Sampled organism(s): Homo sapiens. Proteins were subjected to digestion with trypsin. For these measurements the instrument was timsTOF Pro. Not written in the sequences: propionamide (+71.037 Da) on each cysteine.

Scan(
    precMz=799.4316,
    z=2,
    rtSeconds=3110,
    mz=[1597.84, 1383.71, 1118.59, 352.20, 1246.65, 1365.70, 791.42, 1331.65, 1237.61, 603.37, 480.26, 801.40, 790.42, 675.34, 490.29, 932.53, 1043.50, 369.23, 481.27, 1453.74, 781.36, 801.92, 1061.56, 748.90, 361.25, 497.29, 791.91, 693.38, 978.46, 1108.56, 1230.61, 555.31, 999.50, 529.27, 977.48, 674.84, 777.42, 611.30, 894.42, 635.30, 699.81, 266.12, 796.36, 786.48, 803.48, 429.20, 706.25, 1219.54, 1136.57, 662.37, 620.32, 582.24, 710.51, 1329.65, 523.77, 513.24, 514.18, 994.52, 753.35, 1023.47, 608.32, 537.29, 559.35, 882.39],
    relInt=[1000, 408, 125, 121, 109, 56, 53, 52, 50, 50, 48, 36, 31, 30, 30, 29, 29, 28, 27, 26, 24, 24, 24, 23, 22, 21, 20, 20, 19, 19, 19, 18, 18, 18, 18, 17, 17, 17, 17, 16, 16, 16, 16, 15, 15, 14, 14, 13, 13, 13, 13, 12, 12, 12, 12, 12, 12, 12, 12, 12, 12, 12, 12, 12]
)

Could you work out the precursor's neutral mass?
Neutral mass = 2 × (m/z − 1.00728) = 1596.849 Da.

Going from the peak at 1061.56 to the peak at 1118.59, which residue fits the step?
The two peaks differ by 57.03; this matches glycine (G), residue mass 57.02.

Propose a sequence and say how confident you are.
TLHQGEESLLELTK
Confidence: firm, 99%

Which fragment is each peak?
352.20 -> b3+, 480.26 -> b4+, 490.29 -> y4+, 603.37 -> y5+, 748.90 -> y13++, 790.42 -> parent-H2O++, 803.48 -> y7+, 882.39 -> b8+, 932.53 -> y8+, 977.48 -> b9-H2O+, 978.46 -> b9-NH3+, 1061.56 -> y9+, 1108.56 -> b10+, 1118.59 -> y10+, 1237.61 -> b11+, 1246.65 -> y11+, 1365.70 -> y12-H2O+, 1383.71 -> y12+, 1597.84 -> parent+

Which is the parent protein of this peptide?
Probable E3 ubiquitin-protein ligase HECTD4 (HECTD4, Q9Y4D8), residues 2543 to 2556.

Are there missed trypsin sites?
None were missed.

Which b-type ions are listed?
b3, b4, b8, b10 and b11.

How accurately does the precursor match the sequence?
The calculated m/z is 799.4252, so the error is +8.0 ppm.